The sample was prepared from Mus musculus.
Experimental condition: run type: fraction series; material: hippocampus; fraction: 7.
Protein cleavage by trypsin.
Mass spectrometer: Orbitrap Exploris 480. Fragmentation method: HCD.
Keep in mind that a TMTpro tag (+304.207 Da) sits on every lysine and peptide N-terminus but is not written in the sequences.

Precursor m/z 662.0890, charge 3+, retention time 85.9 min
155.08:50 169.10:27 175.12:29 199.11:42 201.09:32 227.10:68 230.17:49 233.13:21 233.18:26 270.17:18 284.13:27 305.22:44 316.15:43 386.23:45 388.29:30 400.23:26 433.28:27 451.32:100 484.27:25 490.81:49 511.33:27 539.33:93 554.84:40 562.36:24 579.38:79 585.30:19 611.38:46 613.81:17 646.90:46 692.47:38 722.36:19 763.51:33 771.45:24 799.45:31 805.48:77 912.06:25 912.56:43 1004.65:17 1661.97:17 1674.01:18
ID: QKDQLAIQK (prob. 99%)
Theoretical neutral mass: 1983.2298 Da
Precursor mass error: +7.7 ppm
Intensity explained: 36%
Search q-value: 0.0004
From protein: GRIP and coiled-coil domain-containing protein 1 (Gcc1, Q9D4H2)
Protein positions: 385-393
Species: Mus musculus
Neutral mass: 1983.245 Da
Residues whose order the peaks leave open: K2-D3
Peak identities:
- 451.32: y1 +K
- 579.38: y2 +Q
- 692.47: y3 +I
- 763.51: y4 +A
- 1004.65: y6 +QL
- 433.28: b1 +Q
- 490.81: b3++ +KD
- 554.84: b4++ +Q
- 611.38: b5++ +L
- 646.90: b6++ +A
- 562.36: y2-NH3
- 305.22: cleaved tag